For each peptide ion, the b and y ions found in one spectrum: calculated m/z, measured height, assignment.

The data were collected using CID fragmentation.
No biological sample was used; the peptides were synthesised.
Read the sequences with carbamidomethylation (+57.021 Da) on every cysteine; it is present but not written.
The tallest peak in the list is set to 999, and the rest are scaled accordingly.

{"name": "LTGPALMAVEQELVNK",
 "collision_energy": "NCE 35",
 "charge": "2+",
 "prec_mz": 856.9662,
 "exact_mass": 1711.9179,
 "peaks": [[261.156,100,"y2"],[360.224,150,"y3"],[369.213,30,"b4"],[440.250,70,"b5"],[473.308,170,"y4"],[553.334,230,"b6"],[602.351,130,"y5"],[684.375,140,"b7"],[721.390,270,"y13++"],[730.409,220,"y6"],[749.900,470,"y14++"],[755.412,90,"b8"],[800.424,90,"y15++"],[859.452,50,"y7"],[958.520,460,"y8"],[983.523,80,"b10"],[1029.557,869,"y9"],[1111.582,60,"b11"],[1160.598,999,"y10"],[1240.624,120,"b12"],[1273.682,190,"y11"],[1344.719,30,"y12"],[1353.708,130,"b13"],[1441.772,30,"y13"],[1452.777,140,"b14"],[1498.793,60,"y14"],[1566.820,40,"b15"]]}

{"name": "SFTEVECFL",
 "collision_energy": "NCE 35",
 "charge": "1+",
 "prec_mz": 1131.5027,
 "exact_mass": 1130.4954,
 "peaks": [[439.201,60,"y3"],[465.198,20,"b4"],[564.266,160,"b5"],[568.244,130,"y4"],[667.312,130,"y5"],[693.309,170,"b6"],[796.355,50,"y6"],[853.340,460,"b7"],[897.402,170,"y7"],[1000.408,999,"b8"]]}

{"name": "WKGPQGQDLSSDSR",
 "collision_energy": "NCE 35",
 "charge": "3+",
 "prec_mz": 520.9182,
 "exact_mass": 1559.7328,
 "peaks": [[175.119,10,"y1"],[186.605,20,"b3++"],[262.151,360,"y2"],[276.125,30,"y5++"],[299.161,50,"b5++"],[315.182,130,"b2"],[327.672,20,"b6++"],[332.667,40,"y6++"],[372.203,10,"b3"],[377.178,80,"y3"],[390.180,10,"y7++"],[391.701,20,"b7++"],[449.214,230,"b8++"],[454.209,30,"y8++"],[464.210,340,"y4"],[469.256,20,"b4"],[482.720,170,"y9++"],[505.756,200,"b9++"],[546.749,20,"y10++"],[549.272,40,"b10++"],[551.242,999,"y5"],[592.788,20,"b11++"],[595.276,40,"y11++"],[597.314,130,"b5"],[623.787,649,"y12++"],[650.302,390,"b12++"],[654.336,30,"b6"],[664.326,200,"y6"],[687.834,140,"y13++"],[693.818,30,"b13++"],[779.353,220,"y7"],[782.394,40,"b7"],[897.421,60,"b8"],[964.433,20,"y9"],[1010.505,10,"b9"]]}

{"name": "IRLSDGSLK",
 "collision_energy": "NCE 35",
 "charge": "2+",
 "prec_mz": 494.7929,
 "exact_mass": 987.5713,
 "peaks": [[147.113,60,"y1"],[260.197,60,"y2"],[270.192,40,"b2"],[347.229,20,"y3"],[404.250,689,"y4"],[438.251,30,"y8++"],[470.309,20,"b4"],[519.277,10,"y5"],[585.336,999,"b5"],[606.309,30,"y6"],[642.357,40,"b6"],[719.393,130,"y7"],[729.389,280,"b7"],[842.473,519,"b8"]]}

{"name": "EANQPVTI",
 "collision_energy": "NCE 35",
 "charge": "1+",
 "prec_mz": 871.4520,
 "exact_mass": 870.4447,
 "peaks": [[332.218,30,"y3"],[429.271,999,"y4"],[443.188,280,"b4"],[540.241,130,"b5"],[557.329,120,"y5"],[639.310,549,"b6"],[671.372,130,"y6"],[740.357,619,"b7"],[742.409,40,"y7"]]}

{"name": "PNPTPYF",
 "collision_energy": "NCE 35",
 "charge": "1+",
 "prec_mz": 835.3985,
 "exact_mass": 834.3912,
 "peaks": [[309.156,10,"b3"],[329.150,30,"y2"],[410.203,310,"b4"],[426.202,679,"y3"],[507.256,30,"b5"],[527.250,50,"y4"],[624.303,999,"y5"],[670.320,360,"b6"],[738.346,70,"y6"]]}

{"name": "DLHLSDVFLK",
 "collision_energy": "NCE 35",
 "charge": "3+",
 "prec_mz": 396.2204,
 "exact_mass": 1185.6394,
 "peaks": [[130.602,50,"y2++"],[147.113,80,"y1"],[183.592,90,"b3++"],[204.136,110,"y3++"],[229.118,60,"b2"],[240.134,20,"b4++"],[253.670,150,"y4++"],[260.197,210,"y2"],[283.650,110,"b5++"],[311.184,80,"y5++"],[341.164,170,"b6++"],[354.700,60,"y6++"],[366.177,70,"b3"],[390.698,180,"b7++"],[407.265,999,"y3"],[411.242,20,"y7++"],[464.232,70,"b8++"],[479.771,270,"y8++"],[506.334,210,"y4"],[520.774,60,"b9++"],[536.313,70,"y9++"],[566.293,130,"b5"],[621.361,130,"y5"],[681.320,360,"b6"],[780.389,110,"b7"],[927.457,10,"b8"]]}

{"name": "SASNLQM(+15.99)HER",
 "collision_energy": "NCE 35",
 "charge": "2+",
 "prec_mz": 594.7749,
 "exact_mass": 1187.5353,
 "peaks": [[175.119,52,"y1"],[246.108,26,"b3"],[304.162,130,"y2"],[360.151,39,"b4"],[415.203,52,"y6++"],[441.220,272,"y3"],[472.224,260,"y7++"],[473.235,169,"b5"],[507.719,52,"b9++"],[515.740,999,"y8++"],[551.259,169,"y9++"],[588.256,285,"y4"],[601.294,13,"b6"],[716.314,467,"y5"],[748.329,26,"b7"],[829.398,182,"y6"],[885.388,104,"b8"],[943.441,91,"y7"],[1014.431,130,"b9"],[1030.474,65,"y8"]]}

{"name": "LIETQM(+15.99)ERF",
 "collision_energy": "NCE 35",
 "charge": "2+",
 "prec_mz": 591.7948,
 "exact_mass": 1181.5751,
 "peaks": [[227.175,310,"b2"],[322.187,140,"y2"],[356.218,170,"b3"],[363.666,20,"y5++"],[451.230,160,"y3"],[457.266,60,"b4"],[478.711,240,"y7++"],[509.255,609,"b8++"],[535.253,110,"y8++"],[585.324,20,"b5"],[598.265,140,"y4"],[726.324,120,"y5"],[732.360,50,"b6"],[827.372,549,"y6"],[861.402,60,"b7"],[956.414,999,"y7"],[1017.503,30,"b8"],[1069.498,20,"y8"]]}

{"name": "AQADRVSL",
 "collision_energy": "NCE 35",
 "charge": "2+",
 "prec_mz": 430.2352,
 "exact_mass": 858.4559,
 "peaks": [[132.102,30,"y1"],[200.103,350,"b2"],[219.134,120,"y2"],[271.140,80,"b3"],[318.202,20,"y3"],[321.172,20,"b6++"],[364.688,160,"b7++"],[386.167,60,"b4"],[394.717,70,"y7++"],[474.303,20,"y4"],[542.268,30,"b5"],[589.330,160,"y5"],[641.337,190,"b6"],[660.367,999,"y6"],[728.369,100,"b7"]]}

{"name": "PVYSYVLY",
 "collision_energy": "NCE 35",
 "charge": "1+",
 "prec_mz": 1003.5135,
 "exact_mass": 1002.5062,
 "peaks": [[360.192,170,"b3"],[447.224,50,"b4"],[610.287,320,"b5"],[709.356,999,"b6"],[807.392,40,"y6"],[822.440,849,"b7"],[906.461,10,"y7"]]}

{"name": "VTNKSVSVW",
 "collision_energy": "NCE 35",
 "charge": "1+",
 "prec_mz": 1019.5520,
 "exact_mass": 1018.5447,
 "peaks": [[443.261,70,"b4"],[530.293,90,"b5"],[629.362,260,"b6"],[705.393,30,"y6"],[716.394,160,"b7"],[815.462,999,"b8"],[819.436,50,"y7"]]}

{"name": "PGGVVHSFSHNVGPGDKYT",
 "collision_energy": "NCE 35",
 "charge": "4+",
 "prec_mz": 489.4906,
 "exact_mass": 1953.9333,
 "peaks": [[274.153,90,"b6++"],[283.129,60,"y2"],[311.171,30,"b4"],[317.669,40,"b7++"],[335.835,40,"b10+++"],[340.666,150,"y6++"],[369.177,80,"y7++"],[373.849,939,"b11+++"],[392.188,250,"y11+++"],[406.872,999,"b12+++"],[410.240,60,"b5"],[411.224,30,"y3"],[418.711,30,"y8++"],[425.879,679,"b13+++"],[441.211,10,"y12+++"],[458.230,20,"b14+++"],[470.221,60,"y13+++"],[475.733,20,"y9++"],[477.237,20,"b15+++"],[503.249,150,"b10++"],[515.908,30,"y14+++"],[526.251,10,"y4"],[547.299,30,"b6"],[548.930,20,"y15+++"],[558.278,90,"b17+++"],[560.270,200,"b11++"],[583.272,50,"y5"],[587.778,10,"y11++"],[600.960,50,"y17+++"],[609.804,70,"b12++"],[612.632,160,"b18+++"],[619.967,140,"y18+++"],[638.315,190,"b13++"],[661.312,40,"y12++"],[680.325,280,"y6"],[704.828,180,"y13++"],[715.352,10,"b15++"],[737.346,490,"y7"],[772.866,70,"b16++"],[836.415,40,"y8"]]}